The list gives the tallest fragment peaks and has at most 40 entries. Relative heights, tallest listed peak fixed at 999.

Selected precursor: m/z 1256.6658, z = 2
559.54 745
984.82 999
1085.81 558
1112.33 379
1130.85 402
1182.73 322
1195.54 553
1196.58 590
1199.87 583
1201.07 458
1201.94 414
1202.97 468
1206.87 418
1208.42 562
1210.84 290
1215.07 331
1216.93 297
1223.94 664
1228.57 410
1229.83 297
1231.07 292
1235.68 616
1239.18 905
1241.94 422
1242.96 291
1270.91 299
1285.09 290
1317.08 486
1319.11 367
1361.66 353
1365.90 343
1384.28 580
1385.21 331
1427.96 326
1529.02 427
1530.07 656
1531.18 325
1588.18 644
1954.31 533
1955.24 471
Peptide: NPADTIIVTGFIANTPDNVPTTLK
Chance of being right: 90%
PTMs: none; Chemical formula: C112H182N28O37; Theoretical neutral mass: 2511.3221 Da; Neutral mass: 2511.317 Da; Residues whose order the peaks leave open: N1-T9, G10-I12, P16-V19, P20-K24
Peak annotations: y9 984.82, y5 559.54, y15 1588.18, y11 1199.87, y10 1085.81, b19 1954.31, b19 M+1 1955.24, y11 M+1 1201.07, b15 1529.02, b14 1427.96, y12 1270.91

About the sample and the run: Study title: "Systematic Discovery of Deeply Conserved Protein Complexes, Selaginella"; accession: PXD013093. Sample origin: Selaginella moellendorffii. Cleavage enzyme: trypsin. Tandem mass spectra were obtained on Orbitrap Fusion Lumos. Fragment tolerance: 0.5 m/z.